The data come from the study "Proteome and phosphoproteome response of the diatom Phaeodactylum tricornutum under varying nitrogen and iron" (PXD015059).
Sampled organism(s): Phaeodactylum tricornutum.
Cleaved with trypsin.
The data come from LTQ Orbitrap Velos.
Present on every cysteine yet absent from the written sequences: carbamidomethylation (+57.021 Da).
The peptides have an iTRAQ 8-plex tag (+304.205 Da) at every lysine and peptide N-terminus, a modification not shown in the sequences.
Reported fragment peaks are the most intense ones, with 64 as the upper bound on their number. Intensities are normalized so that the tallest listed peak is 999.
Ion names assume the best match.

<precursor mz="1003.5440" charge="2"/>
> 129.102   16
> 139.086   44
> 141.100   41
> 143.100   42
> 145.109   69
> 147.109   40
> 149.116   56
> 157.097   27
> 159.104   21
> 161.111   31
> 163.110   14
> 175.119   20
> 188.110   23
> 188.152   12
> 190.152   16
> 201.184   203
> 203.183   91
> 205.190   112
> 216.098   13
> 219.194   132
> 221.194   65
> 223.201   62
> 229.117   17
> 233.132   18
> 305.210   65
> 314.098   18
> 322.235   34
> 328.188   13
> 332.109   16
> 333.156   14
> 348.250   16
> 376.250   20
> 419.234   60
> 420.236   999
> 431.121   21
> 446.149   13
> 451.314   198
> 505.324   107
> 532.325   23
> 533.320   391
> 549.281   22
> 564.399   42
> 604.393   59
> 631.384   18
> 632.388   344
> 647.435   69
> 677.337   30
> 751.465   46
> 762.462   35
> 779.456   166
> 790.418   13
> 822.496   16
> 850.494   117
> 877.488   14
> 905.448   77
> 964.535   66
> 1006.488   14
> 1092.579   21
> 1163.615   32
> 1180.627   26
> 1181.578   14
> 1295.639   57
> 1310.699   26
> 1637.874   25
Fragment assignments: int(NT) 216.098, cleaved tag 305.210, int(TDD-18) 314.098, int(TDD) 332.109, int(FAN) 333.156, b(1) 420.236, int(NTDD) 446.149, y(1) 451.314, a(2) 505.324, b(2) 533.320, y(2) 564.399, a(3) 604.393, b(3) 632.388, y(3)-64 647.435, a(4) 751.465, y(4)-64 762.462, b(4) 779.456, a(5) 822.496, b(5) 850.494, y(5)-64 877.488, b(6) 964.535, y(7)-64 1092.579, y(8)-64 1163.615, b(9) 1295.639
Rank 1: DIVFANTDDM(+15.99)IK
Match probability: 0.99
Mods: oxidation on M10; Formula: C74[13C]14H144N20[15N]2O28S; Calculated mass: 2005.0652 Da; Error: +4.1 ppm; Explained intensity: 64%; Bonds covered: 9 of 11; From protein: Aminoacyl-transfer RNA synthetases class-II family profile domain-containing protein (PHATRDRAFT_44902, B7FW24); Residues: 190-201; Species: Phaeodactylum tricornutum; Neutral mass: 2005.073 Da